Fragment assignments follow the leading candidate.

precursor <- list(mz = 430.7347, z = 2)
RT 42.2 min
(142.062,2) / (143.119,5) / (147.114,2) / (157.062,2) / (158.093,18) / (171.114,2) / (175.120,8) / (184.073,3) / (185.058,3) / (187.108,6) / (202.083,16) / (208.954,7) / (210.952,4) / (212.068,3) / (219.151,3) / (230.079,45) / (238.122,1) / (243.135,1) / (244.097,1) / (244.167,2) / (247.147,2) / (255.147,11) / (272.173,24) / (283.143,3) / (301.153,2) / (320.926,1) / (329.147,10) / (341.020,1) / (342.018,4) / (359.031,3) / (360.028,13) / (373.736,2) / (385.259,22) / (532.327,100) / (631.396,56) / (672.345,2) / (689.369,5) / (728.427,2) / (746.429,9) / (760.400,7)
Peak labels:
mz,ion
532.327,y4
631.396,y5
230.079,b2
272.173,y2
385.259,y3
158.093,y1-NH3
202.083,a2
255.147,y2-NH3
329.147,b3
746.429,y6
175.120,y1
212.068,b2-H2O
219.151,VF-CO internal
301.153,a3
247.147,VF internal
Best candidate: [+57.0215]-GDVFIPR
Probability: 85%
Modified residues: carbamidomethylation on the N-terminus
Chemical formula: C39H61N11O11
Monoisotopic mass: 859.4552 Da
Precursor mass error: -0.4 ppm
Bonds covered: 6 of 6
Taxon: Homo sapiens
Observed mass: 859.455 Da

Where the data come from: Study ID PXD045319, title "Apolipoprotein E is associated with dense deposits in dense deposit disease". The sample analysed here came from Homo sapiens. The sample: material: laser-microdissected glomeruli (FFPE kidney biopsy); clinical group: C3 glomerulonephritis. The proteins had been digested by trypsin.